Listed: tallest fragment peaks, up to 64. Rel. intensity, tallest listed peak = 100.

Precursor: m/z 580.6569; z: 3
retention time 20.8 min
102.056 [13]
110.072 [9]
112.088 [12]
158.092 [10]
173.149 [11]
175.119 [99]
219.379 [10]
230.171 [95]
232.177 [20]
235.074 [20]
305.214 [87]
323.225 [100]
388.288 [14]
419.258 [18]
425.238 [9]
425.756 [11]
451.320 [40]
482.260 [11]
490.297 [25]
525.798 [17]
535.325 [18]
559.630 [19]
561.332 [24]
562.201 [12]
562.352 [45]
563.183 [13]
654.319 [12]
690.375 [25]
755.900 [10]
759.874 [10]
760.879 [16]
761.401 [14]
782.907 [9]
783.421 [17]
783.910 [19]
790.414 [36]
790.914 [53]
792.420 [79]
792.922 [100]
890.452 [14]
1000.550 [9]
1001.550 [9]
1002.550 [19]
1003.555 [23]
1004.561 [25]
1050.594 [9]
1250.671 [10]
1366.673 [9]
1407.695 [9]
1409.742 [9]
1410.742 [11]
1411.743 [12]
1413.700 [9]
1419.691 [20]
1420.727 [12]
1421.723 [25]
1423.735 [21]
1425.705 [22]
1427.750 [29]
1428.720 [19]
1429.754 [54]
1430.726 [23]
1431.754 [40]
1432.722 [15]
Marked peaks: 102.056 [Imm-E], 112.088 [Imm-R-NH3], 158.092 [y1-NH3], 175.119 [y1], 305.214 [intact tag], 419.258 [b1], 425.756 [y4(2+)], 490.297 [b2], 525.798 [y6(2+)], 561.332 [b3], 690.375 [b4], 761.401 [b5], 783.421 [b9(2+)], 890.452 [b6], 1050.594 [y6], 1250.671 [y8]
Peptide candidates:
- (+304.21)-NAAEAEQK(+304.21)DR (very strong)
Modified residues: a TMTpro tag on the N-terminus and a TMTpro tag on K8; Elemental formula: C60[13C]14H124N18[15N]4O25; Precursor error: +1.7 ppm; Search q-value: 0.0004; Neutral mass: 1738.949 Da

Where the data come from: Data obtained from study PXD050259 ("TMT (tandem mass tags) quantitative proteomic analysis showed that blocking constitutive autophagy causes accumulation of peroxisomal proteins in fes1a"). Origin (species): Arabidopsis thaliana. Experimental condition: material: seedlings; medium: MS solid medium. The digestion used trypsin. Fragmentation: HCD; instrument: Q Exactive HF.